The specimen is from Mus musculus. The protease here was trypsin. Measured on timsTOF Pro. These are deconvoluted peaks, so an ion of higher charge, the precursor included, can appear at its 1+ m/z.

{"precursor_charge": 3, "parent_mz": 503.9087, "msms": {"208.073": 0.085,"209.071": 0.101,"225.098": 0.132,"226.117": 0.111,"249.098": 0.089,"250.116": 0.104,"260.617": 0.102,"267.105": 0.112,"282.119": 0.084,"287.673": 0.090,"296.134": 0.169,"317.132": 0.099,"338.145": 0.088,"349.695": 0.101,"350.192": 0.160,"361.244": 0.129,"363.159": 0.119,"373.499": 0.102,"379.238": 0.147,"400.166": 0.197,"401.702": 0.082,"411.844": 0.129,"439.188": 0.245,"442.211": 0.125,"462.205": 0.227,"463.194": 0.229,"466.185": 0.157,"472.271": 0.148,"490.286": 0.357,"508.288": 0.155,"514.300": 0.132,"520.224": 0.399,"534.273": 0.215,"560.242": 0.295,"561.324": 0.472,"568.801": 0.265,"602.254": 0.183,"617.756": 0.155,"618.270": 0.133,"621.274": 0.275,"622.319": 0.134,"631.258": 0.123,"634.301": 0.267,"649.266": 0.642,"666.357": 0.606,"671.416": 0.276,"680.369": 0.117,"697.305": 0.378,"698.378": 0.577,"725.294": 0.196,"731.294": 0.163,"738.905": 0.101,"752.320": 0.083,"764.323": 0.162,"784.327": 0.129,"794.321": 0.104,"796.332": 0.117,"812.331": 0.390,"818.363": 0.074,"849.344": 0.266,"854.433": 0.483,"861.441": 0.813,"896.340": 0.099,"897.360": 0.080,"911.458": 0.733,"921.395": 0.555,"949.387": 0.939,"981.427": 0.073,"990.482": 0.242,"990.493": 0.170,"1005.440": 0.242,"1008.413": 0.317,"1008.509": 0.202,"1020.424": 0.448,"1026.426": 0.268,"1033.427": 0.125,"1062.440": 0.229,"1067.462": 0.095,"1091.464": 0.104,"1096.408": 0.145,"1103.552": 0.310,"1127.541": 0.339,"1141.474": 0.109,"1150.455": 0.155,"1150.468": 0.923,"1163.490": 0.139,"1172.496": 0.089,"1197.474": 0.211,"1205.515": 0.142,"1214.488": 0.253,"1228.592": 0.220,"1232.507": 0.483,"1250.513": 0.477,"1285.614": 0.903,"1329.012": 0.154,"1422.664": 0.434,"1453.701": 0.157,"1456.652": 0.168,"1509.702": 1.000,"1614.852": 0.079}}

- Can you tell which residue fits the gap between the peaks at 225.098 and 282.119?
  Gap of 57.021 observed, consistent with residue mass 57.021 for glycine (G).

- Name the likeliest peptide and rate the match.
  SHGTHEYHAETIK (confident, 99%)

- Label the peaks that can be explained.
  361.244 y3; 490.286 y4; 561.324 y5; 698.378 y6; 349.695 y6 2+; 861.441 y7; 990.493 y8; 1127.541 y9; 1228.592 y10; 1285.614 y11; 1422.664 y12; 225.098 b2; 282.119 b3; 520.224 b5; 260.617 b5 2+; 649.266 b6; 812.331 b7; 949.387 b8; 1020.424 b9; 1250.513 b11; 472.271 y4-H2O; 680.369 y6-H2O; 634.301 y11-H2O 2+; 631.258 b6-H2O; 794.321 b7-H2O; 1232.507 b11-H2O; 621.274 a6; 921.395 a8; 1509.702 prec; 296.134 internal-HGT; 338.145 internal-HAE

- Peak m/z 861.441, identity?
  m/z 861.441 represents y7, namely the last 7 residues (YHAETIK), charge 1+.